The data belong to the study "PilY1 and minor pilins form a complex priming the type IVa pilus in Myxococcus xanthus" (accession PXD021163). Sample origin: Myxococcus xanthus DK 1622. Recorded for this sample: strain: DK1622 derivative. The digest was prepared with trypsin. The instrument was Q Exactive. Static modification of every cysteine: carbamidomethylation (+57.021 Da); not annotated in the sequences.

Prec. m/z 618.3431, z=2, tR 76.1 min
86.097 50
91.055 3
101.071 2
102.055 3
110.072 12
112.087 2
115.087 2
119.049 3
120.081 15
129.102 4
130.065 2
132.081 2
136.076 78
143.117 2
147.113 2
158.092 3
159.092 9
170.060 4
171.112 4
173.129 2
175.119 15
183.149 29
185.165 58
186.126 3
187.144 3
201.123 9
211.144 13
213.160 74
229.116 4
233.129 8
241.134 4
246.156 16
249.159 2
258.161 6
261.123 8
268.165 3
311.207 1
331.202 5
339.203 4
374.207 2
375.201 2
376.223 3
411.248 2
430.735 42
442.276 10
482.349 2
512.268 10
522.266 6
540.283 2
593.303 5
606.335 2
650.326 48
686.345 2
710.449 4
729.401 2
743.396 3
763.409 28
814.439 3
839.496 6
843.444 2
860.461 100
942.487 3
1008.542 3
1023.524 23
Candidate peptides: {"VLYPLGAFEAR": "confident, 99%"}
Calculated mass: 1234.6710 Da | Mass error: +0.5 ppm | Explained intensity: 84% | From protein: THUMP domain/methyltransferase domain protein (MXAN_1458, Q1DCA8) | Observed mass: 1234.672 Da
Fragment matches: 860.461 y8, 136.076 Y immonium, 213.160 b2, 185.165 a2, 86.097 L/I immonium, 650.326 y6, 430.735 y8(2+), 183.149 PL-CO internal, 763.409 y7, 1023.524 y9, 246.156 y2, 175.119 y1, 120.081 F immonium, 211.144 PL internal, 512.268 y9(2+), 233.129 YP-CO internal, 261.123 YP internal, 522.266 y4, 593.303 y5, 339.203 PLGA internal, 171.112 LG internal, 158.092 y1-NH3, 102.055 E immonium, 268.165 PLG internal, 376.223 b3, 112.087 R-NH3 immonium, 374.207 LYP internal, 375.201 y3, 143.117 LG-CO internal